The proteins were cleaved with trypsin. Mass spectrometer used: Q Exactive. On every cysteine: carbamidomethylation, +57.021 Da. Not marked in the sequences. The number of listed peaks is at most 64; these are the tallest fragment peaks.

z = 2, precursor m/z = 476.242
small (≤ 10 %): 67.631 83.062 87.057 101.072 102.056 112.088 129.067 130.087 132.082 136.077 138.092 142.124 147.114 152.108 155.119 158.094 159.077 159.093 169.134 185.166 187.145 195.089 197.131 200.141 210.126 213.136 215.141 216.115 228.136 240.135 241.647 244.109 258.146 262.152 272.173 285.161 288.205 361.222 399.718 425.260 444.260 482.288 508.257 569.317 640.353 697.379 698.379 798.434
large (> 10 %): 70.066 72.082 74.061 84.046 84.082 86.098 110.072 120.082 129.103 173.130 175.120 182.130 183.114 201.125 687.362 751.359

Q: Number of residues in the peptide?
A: The peptide is 8 residues long.

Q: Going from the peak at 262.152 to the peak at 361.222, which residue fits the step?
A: That is a gap of 99.070, so it matches valine (V) (residue mass 99.068).

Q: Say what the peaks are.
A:
ion	m/z
y1	175.120
y2	262.152
y3	361.222
y4	508.257
y6	751.359
b2	201.125
b3	258.146
y1-NH3	158.094
y4-CH4SO	444.260
y6-CH4SO	687.362
b2-H2O	183.114
b3-H2O	240.135
a2	173.130
internal-GW-CO	216.115
internal-GW	244.109
V immonium	72.082
L/I immonium	86.098
R-NH3 immonium	112.088
W immonium	159.093

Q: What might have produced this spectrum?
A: SLGWM[Oxidation]VSR
Estimated confidence: almost certain
Close rivals: nothing close
Probable co-eluting peptide: QVLTSEKTVLTGASGHLR [z=4] - b2 228.136, y2 288.205, y4 482.288, y5 569.317, y6 640.353, y7 697.379